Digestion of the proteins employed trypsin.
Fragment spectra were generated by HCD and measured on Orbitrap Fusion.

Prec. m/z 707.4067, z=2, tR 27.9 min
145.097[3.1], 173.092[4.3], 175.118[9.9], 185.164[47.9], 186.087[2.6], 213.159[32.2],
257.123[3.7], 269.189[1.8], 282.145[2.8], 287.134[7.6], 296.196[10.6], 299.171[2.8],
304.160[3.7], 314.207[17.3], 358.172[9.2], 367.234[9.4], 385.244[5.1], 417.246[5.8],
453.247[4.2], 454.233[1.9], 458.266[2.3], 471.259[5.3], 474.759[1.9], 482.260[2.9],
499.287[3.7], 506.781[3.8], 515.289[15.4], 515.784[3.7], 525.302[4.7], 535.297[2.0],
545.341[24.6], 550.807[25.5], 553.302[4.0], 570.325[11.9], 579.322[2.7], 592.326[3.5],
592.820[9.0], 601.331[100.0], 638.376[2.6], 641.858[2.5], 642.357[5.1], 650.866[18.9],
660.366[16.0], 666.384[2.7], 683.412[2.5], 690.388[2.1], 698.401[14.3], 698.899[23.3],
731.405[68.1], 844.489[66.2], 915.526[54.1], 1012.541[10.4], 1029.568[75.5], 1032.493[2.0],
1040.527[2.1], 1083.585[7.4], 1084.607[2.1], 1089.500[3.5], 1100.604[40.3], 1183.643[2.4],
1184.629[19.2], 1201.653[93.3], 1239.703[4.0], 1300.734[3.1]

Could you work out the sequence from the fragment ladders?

The precursor ion (m/z 707.4067, charge 2+) has a neutral mass of 1412.799 Da.

y series, C-terminal residue first, counted from water plus a proton (19.018):
y1 175.118: +156.100 = R
y2 304.160: +129.042 = E
y3 417.246: +113.086 = L/I
y4 545.341: +128.095 = K
y5 660.366: +115.025 = D
y6 731.405: +71.039 = A
y7 844.489: +113.084 = L/I
y8 915.526: +71.037 = A
y9 1029.568: +114.042 = N
y10 1100.604: +71.036 = A
y11 1201.653: +101.049 = T
The last y ion falls 212.15 short of MH+, which corresponds to a gap that may be L/I + V (this step gives no order)

b-ion series, N-terminus onward, starting at 1.007 (a proton):
b2 213.159: +212.152 = a gap that may be L/I + V (this step gives no order)
b3 314.207: +101.048 = T
b4 385.244: +71.037 = A
b5 499.287: +114.043 = N
b6 570.325: +71.038 = A
b7 683.412: +113.087 = L/I
b? 1239.703: +556.291 = an unresolved gap
The gap from the last b ion to the whole peptide (MH+, less water) is 156.09, which corresponds to R

What the steps support is [gap 212.152]TANALADKLER; they leave the rest open. Mass does not tell L from I, so L stands for either.

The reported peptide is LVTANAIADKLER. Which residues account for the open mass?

The gap of 212.152 is LV, calculated 212.152.
Total: 1412.799 Da calculated, 1412.799 Da from the precursor.

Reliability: 99%
Annotated peaks: 601.33 y11++; 1201.65 y11; 1029.57 y9; 731.41 y6; 844.49 y7; 915.53 y8; 185.16 a2; 1100.60 y10; 213.16 b2; 550.81 y10++; 545.34 y4; 698.90 parent-NH3++; 1184.63 y11-NH3; 650.87 y12++; 314.21 b3; 660.37 y5; 515.29 y9++; 698.40 parent-H2O++; 570.33 b6; 296.20 b3-H2O; 1012.54 y9-NH3; 175.12 y1; 367.23 b4-H2O; 358.17 int. TANA; 592.82 y11-NH3++; 287.13 y2-NH3; 1083.59 y10-NH3; 417.25 y3; 385.24 b4; 642.36 y5-H2O; 173.09 int. TA; 553.30 b6-NH3; 1239.70 b12; 304.16 y2; 499.29 b5; 257.12 int. ANA; 592.33 y11-H2O++; 145.10 int. TA-CO; 482.26 b5-NH3; 299.17 int. NAI; 666.38 b7-NH3; 186.09 int. AN; 683.41 b7; 641.86 y12-H2O++; 1183.64 y11-H2O; 458.27 y8++